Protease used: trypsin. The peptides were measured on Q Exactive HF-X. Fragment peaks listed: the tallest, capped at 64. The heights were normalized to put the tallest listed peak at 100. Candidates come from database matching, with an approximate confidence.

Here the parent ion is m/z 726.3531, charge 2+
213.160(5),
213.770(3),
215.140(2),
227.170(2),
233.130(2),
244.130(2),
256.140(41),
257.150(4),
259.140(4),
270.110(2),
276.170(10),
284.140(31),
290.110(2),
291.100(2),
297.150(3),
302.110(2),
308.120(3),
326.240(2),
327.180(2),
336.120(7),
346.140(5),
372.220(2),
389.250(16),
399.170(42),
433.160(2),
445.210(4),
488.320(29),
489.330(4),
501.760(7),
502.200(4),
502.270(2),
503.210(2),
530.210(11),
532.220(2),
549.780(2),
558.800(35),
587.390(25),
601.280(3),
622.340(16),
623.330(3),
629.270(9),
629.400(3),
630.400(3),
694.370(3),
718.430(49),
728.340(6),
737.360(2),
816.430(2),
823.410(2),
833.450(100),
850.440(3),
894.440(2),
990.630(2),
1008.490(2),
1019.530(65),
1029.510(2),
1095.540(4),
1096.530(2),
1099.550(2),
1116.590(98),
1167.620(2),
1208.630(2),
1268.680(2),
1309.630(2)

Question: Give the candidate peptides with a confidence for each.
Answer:
- DGYPWDMVVITR | 99%

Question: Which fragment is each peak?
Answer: 213.160 internal-VI, 215.140 internal-IT, 259.140 y2-NH3, 276.170 y2, 284.140 internal-PW, 308.120 a3, 336.120 b3, 372.220 y3-NH3, 389.250 y3, 399.170 internal-PWD, 445.210 internal-DMVV, 488.320 y4, 501.760 y8-NH3 2+, 530.210 internal-PWDM, 532.220 internal-WDMV, 558.800 y9 2+, 587.390 y5, 718.430 y6, 816.430 y7-NH3, 833.450 y7, 1019.530 y8, 1099.550 y9-NH3, 1116.590 y9

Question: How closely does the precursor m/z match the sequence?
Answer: Expected m/z 726.3530; deviation +0.1 ppm.

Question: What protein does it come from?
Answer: Flavin-containing monooxygenase 3 (Fmo3, Q9EQ76), residues 227 to 238.

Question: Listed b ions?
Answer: b3.

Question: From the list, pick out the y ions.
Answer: y2, y3, y4, y5, y6, y7, y8 and y9.